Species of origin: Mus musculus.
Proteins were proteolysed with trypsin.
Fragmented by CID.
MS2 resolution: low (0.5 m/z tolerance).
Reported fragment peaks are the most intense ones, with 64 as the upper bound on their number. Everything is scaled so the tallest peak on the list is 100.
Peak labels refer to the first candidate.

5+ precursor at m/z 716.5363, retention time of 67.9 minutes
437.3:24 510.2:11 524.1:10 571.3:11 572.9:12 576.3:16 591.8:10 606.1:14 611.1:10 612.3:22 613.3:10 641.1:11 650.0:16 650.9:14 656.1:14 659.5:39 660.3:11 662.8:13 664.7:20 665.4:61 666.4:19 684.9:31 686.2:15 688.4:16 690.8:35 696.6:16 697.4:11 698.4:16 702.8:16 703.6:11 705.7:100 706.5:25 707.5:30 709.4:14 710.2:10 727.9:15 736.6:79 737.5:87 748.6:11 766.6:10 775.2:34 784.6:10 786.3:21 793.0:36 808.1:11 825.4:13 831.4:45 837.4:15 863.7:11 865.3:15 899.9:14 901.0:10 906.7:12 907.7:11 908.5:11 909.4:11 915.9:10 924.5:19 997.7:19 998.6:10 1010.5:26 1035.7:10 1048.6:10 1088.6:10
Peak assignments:
m/z 437.3: y(3) +FDR
m/z 665.4: y(5) +DI
m/z 736.6: y(6) +A
m/z 837.4: y(7) +T
m/z 924.5: y(8) +S
m/z 793.0: y(14)^2
m/z 659.5: b(5)
m/z 650.0: b(11)^2
m/z 915.9: b(15)^2
m/z 997.7: b(16)^2 +Y
m/z 831.4: b(21)^3
m/z 666.4: y(5)+i
Sequence: YMHKVINDLPSC[+71.0371]PC[+71.0371]SYPTEVAYSTADIFDR with an M+1 precursor - good
Protein: Isthmin-1 (Ism1, A2ATD1)